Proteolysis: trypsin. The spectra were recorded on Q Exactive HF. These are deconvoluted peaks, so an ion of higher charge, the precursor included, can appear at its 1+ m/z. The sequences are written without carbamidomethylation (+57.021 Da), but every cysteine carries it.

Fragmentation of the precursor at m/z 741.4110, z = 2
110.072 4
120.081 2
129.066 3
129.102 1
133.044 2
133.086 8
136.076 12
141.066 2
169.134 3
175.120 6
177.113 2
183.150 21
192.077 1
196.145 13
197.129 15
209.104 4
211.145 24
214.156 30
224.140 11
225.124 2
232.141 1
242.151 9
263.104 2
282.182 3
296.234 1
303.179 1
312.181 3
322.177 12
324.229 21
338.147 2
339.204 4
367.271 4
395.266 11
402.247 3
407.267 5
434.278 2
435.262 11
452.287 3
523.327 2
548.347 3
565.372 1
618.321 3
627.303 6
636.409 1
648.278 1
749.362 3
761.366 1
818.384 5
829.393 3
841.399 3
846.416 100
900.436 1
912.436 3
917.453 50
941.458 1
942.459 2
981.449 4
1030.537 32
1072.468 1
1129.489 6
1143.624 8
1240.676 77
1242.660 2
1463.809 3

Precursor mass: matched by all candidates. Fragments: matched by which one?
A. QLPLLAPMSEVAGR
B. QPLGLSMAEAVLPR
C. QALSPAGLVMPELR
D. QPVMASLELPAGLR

QLPLLAPMSEVAGR, listed as A. Tally of matched b and y ions: 16 for A, 3 for B, 1 for C and 1 for D.

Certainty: 99%
Explained peaks:
846.416  y8
1240.676  y12
917.453  y9
1030.537  y10
214.156  a2
211.145  int LP
324.229  int LPL
183.150  int LP-CO
322.177  b3-NH3
435.262  b4-NH3
224.140  b2-H2O
395.266  int PLLA
242.151  b2
1143.624  y11
175.120  y1
339.204  b3
618.321  y6
402.247  y4
282.182  int LAP
548.347  b5-NH3
452.287  b4
129.066  int AG
749.362  y7
829.393  y8-NH3
434.278  b4-H2O
225.124  b2-NH3
565.372  b5
232.141  y2
303.179  y3
636.409  b6